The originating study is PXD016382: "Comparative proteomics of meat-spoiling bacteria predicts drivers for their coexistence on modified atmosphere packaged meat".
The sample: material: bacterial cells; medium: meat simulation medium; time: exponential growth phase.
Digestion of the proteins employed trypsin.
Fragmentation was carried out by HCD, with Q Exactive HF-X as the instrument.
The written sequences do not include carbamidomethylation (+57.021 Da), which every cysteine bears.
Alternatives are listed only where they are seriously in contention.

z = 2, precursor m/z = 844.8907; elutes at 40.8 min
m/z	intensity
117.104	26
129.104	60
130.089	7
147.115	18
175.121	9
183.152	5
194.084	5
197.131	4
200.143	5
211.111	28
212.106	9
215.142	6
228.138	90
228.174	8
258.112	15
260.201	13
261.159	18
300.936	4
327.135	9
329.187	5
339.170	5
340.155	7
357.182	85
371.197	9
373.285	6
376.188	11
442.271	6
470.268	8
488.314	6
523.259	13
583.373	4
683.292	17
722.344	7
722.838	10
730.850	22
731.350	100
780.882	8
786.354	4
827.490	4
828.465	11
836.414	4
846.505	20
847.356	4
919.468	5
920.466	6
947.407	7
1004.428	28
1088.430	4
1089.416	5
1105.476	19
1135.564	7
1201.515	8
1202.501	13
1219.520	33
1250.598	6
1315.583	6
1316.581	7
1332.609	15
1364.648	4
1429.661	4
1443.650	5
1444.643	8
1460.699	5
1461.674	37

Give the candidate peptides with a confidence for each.
VQEINTGTYCFDNK 0.90

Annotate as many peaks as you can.
129.104 -> y1-H2O; 130.089 -> y1-NH3; 147.115 -> y1; 200.143 -> a2; 211.111 -> b2-NH3; 228.138 -> b2; 258.112 -> internal-QE; 261.159 -> y2; 329.187 -> a3; 339.170 -> b3-H2O; 340.155 -> b3-NH3; 357.182 -> b3; 371.197 -> internal-QEI; 376.188 -> y3; 442.271 -> a4; 470.268 -> b4; 523.259 -> y4; 683.292 -> y5; 786.354 -> y13-H2O++; 947.407 -> y7; 1004.428 -> y8; 1105.476 -> y9; 1201.515 -> y10-H2O; 1202.501 -> y10-NH3; 1219.520 -> y10; 1315.583 -> y11-NH3; 1316.581 -> y11-NH3 13C; 1332.609 -> y11; 1443.650 -> y12-H2O; 1444.643 -> y12-H2O 13C
Further peaks fit a co-eluting peptide: KVPNDSQANMDDILK (2+), giving 228.174 -> b2; 260.201 -> y2; 373.285 -> y3; 488.314 -> y4; 919.468 -> y8; 1460.699 -> y13